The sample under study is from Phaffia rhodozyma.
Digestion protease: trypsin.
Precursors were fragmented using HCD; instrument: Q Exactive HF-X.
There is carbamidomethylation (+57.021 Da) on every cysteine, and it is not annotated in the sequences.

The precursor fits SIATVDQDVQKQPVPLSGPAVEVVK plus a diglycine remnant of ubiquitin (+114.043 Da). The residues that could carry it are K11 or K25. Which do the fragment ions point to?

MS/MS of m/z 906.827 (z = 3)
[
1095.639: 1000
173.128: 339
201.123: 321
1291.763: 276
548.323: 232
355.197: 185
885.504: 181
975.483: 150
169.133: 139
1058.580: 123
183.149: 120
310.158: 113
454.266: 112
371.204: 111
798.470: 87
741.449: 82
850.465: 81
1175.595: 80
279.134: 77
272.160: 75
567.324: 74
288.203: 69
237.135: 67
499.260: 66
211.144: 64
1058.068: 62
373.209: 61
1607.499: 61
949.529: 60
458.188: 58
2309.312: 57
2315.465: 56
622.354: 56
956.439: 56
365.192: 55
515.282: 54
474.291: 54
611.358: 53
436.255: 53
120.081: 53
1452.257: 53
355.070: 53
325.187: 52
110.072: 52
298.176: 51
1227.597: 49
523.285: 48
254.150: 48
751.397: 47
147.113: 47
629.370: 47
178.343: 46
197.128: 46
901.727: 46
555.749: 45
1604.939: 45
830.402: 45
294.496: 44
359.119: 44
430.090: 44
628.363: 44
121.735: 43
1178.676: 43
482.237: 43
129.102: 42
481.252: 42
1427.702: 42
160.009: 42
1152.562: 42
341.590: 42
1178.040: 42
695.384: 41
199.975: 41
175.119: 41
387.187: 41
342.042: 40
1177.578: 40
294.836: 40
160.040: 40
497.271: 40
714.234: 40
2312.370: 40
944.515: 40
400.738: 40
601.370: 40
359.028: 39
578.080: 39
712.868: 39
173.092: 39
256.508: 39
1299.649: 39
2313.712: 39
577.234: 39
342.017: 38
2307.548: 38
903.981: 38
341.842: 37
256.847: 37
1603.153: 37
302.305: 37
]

Site assignment: K11 (SIATVDQDVQK[GG]QPVPLSGPAVEVVK). On the basis of y11²⁺ at 548.323, y11 at 1095.639 and y13 at 1291.763, the site that fits is K11, not K25.

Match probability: 99%
Matched peaks:
129.10 y1-H2O
147.11 y1
169.13 PV-CO internal
173.09 AT internal
173.13 y3²⁺
183.15 PL-CO internal
197.13 PV internal
201.12 b2
211.14 PL internal
254.15 b3-H2O
272.16 b3
298.18 PLS internal
325.19 QPV internal
355.20 b4-H2O
359.12 DQD internal
371.20 QK[GG] internal
373.21 b4
387.19 ATVD internal
454.27 b5-H2O
458.19 VDQD internal
474.29 y4
499.26 QK[GG]Q internal
523.29 PLSGPA internal
548.32 y11²⁺
567.32 K[GG]QPV internal
741.45 y7
798.47 y8
885.50 y9
1058.07 y19-NH3²⁺
1095.64 y11
1291.76 y13
1299.65 b11
1427.70 b12